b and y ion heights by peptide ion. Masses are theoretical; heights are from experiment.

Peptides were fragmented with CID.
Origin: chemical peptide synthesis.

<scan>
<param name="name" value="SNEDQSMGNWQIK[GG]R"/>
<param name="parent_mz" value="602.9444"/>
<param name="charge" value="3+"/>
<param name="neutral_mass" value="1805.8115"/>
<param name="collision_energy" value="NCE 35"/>
<mz>175.119 202.082 265.674 329.703 331.125 417.257 422.743 446.152 479.764 508.275 530.341 573.795 574.210 617.311 658.399 661.242 681.341 738.854 792.283 803.376 816.857 844.479 849.304 860.397 963.347 1015.543 1149.427</mz>
<RelativeIntensity>4 17 1 4 12 22 13 10 8 46 31 3 60 42 17 6 40 100 6 99 8 7 3 7 3 4 2</RelativeIntensity>
<ion>"y1" "b2" "y3++" "y4++" "b3" "y2" "y5++" "b4" "y6++" "y7++" "y3" "y8++" "b5" "y9++" "y4" "b6" "y10++" "y11++" "b7" "y12++" "b13++" "y5" "b8" "y13++" "b9" "y7" "b10"</ion>
</scan>

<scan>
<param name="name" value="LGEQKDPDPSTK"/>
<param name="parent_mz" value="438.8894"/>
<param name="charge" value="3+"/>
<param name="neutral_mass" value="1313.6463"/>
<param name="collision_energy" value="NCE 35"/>
<mz>171.113 216.626 300.155 322.666 335.193 336.172 380.180 384.698 428.214 432.245 508.256 547.272 556.309 572.778 584.778 601.288 644.325 671.336 759.352 883.416</mz>
<RelativeIntensity>12 10 7 40 3 28 5 2 5 91 11 3 4 29 7 100 27 21 3 5</RelativeIntensity>
<ion>"b2" "y4++" "b3" "y6++" "y3" "b6++" "y7++" "b7++" "b4" "y4" "y9++" "y5" "b5" "y10++" "b11++" "y11++" "y6" "b6" "y7" "b8"</ion>
</scan>

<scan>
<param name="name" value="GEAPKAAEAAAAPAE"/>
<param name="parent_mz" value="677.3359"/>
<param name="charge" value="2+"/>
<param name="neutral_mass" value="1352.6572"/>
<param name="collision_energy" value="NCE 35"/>
<mz>219.098 316.150 387.187 448.727 458.225 484.246 519.764 529.262 548.785 568.291 584.304 600.299 603.809 625.330 729.341 754.373 825.410 896.447 967.484 1038.521</mz>
<RelativeIntensity>2 49 13 1 4 3 6 2 9 5 3 2 10 2 1 3 4 10 22 100</RelativeIntensity>
<ion>"y2" "y3" "y4" "b10++" "y5" "b11++" "b12++" "y6" "y12++" "b13++" "y13++" "y7" "b14++" "b7" "y8" "b8" "b9" "b10" "b11" "b12"</ion>
</scan>

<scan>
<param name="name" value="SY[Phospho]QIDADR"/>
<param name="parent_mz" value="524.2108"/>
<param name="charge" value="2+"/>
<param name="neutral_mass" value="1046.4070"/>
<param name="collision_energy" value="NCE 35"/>
<mz>175.119 290.146 331.069 359.180 361.183 459.128 476.210 480.695 572.212 589.294 687.239 717.353 758.276 873.303 960.382</mz>
<RelativeIntensity>9 14 50 2 38 65 100 3 36 56 25 62 6 9 2</RelativeIntensity>
<ion>"y1" "y2" "b2" "y6++" "y3" "b3" "y4" "y7++" "b4" "y5" "b5" "y6" "b6" "b7" "y7"</ion>
</scan>

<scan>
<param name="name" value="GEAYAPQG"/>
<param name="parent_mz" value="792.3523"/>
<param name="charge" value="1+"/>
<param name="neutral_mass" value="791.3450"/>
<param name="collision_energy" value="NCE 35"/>
<mz>258.108 301.151 372.188 492.209 535.251 589.262 606.288 717.320</mz>
<RelativeIntensity>2 100 13 9 8 2 5 15</RelativeIntensity>
<ion>"b3" "y3" "y4" "b5" "y5" "b6" "y6" "b7"</ion>
</scan>